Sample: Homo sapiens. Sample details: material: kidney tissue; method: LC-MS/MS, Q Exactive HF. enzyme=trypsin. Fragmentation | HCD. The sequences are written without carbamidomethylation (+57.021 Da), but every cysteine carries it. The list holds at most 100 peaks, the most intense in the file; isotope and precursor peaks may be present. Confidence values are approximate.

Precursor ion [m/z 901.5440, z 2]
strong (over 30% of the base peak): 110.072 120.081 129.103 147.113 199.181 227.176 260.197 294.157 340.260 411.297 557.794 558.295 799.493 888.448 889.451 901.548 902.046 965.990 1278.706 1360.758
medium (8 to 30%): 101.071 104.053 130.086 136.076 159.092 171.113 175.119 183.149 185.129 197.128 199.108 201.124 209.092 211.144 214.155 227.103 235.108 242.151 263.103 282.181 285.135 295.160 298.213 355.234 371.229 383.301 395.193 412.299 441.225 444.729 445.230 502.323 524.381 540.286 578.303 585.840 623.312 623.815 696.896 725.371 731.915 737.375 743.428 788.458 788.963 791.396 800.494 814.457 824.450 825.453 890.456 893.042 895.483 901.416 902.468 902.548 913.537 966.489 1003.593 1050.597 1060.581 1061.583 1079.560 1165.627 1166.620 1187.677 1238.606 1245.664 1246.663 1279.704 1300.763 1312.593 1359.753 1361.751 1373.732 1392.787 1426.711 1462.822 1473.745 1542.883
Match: IILAILDHNPSILEIK
Chance of being right: 99%
Elemental formula: C84H144N20O23
Calculated monoisotopic mass: 1801.0713 Da
Error: +1.2 ppm
Bond coverage: 12 of 15
Protein: Rab11 family-interacting protein 4 (RAB11FIP4, Q86YS3)
Location: 621-636
Taxon: Homo sapiens
Observed mass: 1801.073 Da
Residues the ladder does not order: P10-S11, L13-E14
Peak annotations: 147.113 [y(1)+] | 260.197 [y(2)+] | 502.323 [y(4)+] | 799.493 [y(7)+] | 913.537 [y(8)+] | 1050.597 [y(9)+] | 1165.627 [y(10)+] | 1278.706 [y(11)+] | 1462.822 [y(13)+] | 731.915 [y(13)++] | 788.458 [y(14)++] | 227.176 [b(2)+] | 340.260 [b(3)+] | 411.297 [b(4)+] | 524.381 [b(5)+] | 1003.593 [b(9)+] | 1187.677 [b(11)+] | 1300.763 [b(12)+] | 1542.883 [b(14)+] | 129.103 [y(1)-H2O+] | 130.086 [y(1)-NH3+] | 371.229 [y(3)-H2O+] | 199.181 [a(2)+] | 383.301 [a(4)+] | 901.548 [p++] | 298.213 [internal ILA] | 110.072 [immonium H] | 412.299 [b(4)+ M+1] | 788.963 [y(14)++ M+1] | 800.494 [y(7)+ M+1] | 902.046 [p++ M+1] | 902.548 [p++ M+2] | 1279.704 [y(11)+ M+1]